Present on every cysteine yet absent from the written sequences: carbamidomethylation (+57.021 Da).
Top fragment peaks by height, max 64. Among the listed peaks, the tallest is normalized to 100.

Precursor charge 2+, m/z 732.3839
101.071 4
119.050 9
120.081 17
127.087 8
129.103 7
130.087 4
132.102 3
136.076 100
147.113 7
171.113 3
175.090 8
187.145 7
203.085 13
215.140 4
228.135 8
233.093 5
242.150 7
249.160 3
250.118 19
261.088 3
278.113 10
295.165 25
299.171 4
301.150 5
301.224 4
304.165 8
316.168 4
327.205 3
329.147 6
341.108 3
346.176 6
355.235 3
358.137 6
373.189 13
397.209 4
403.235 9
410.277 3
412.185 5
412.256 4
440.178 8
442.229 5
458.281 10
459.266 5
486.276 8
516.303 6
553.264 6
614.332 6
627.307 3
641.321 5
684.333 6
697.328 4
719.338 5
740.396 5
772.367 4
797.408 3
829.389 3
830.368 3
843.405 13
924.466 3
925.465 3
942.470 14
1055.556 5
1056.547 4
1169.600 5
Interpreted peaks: 132.102 = y1 +I | 295.165 = y2 +Y | 203.085 = b2 +AM | 316.168 = b3 +L | 373.189 = b4 +G | 486.276 = b5 +I | 614.332 = b6 +Q | 843.405 = b9 +GGD | 942.470 = b10 +V | 1055.556 = b11 +L | 1169.600 = b12 +N | 924.466 = b10-H2O | 175.090 = a2 | 458.281 = a5 | 171.113 = internal-LG | 228.135 = internal-LN | 242.150 = internal-IQ | 250.118 = internal-NY-CO | 278.113 = internal-NY | 299.171 = internal-GIQ | 327.205 = internal-VLN | 329.147 = internal-GGDV | 358.137 = internal-QGGD | 412.256 = internal-LGIQ | 442.229 = internal-DVLN | 101.071 = imm. Q | 136.076 = imm. Y | 925.465 = b10-H2O isotope
Peptide: AMLGIQGGDVLNYI
Confidence: confident
Modified residues: none; Precursor error: +2.9 ppm; Cleavages seen: 10 of 13; Protein: Probable periplasmic serine endoprotease DegP-like (htrA, D8DWJ3); Position in protein: 285-298; Taxon: Segatella baroniae; Measured neutral mass: 1462.753 Da; Peptide ends: one end was not made by the enzyme; Order taken from the database: A1-M2, G7-D9

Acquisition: Sample origin: Segatella baroniae B14. Prevotella bryantii B14 was grown anaerobically with or without monensin (ethanol vehicle control) and sampled over 72 h for label-free proteomics. The design compares monensin-treated and control cultures across time points, with triplicate cultures. Recorded for this sample: strain: B14; material: cells; medium: M2-B. The enzyme used for digestion was trypsin. Precursors were fragmented using HCD; instrument: Q Exactive HF.